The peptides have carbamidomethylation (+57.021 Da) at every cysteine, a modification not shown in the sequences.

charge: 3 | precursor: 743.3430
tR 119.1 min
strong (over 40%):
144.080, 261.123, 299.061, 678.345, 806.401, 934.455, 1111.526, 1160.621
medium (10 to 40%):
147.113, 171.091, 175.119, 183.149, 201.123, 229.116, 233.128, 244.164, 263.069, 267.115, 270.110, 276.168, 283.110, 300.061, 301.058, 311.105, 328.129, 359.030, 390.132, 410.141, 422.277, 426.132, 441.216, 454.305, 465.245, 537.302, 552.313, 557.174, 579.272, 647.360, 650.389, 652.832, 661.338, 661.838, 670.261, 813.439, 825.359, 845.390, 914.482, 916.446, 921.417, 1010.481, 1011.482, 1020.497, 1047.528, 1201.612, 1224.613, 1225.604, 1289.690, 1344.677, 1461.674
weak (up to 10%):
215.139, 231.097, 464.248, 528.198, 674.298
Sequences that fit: {"M[Oxidation]YDMIVEEGTETYLDFKK": "50%", "M[Oxidation]YDMIVEEGTETYIDFKK": "50%"}
Peak labels (first sequence): y1 = 147.11, a2 = 283.11, b2 = 311.11, y3 = 422.28, b3 = 426.13, y4 = 537.30, b4 = 557.17, y5 = 650.39, b5 = 670.26, y6 = 813.44, y7 = 914.48, y10 = 1201.61

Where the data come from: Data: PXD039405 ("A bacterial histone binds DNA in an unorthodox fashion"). Recorded for this sample: organism: Bdellovibrio bacteriovorus; material: cells; extract: whole cell extract; method: Q Exactive, HCD, 120 min gradient. Digested with trypsin. Fragmentation = HCD.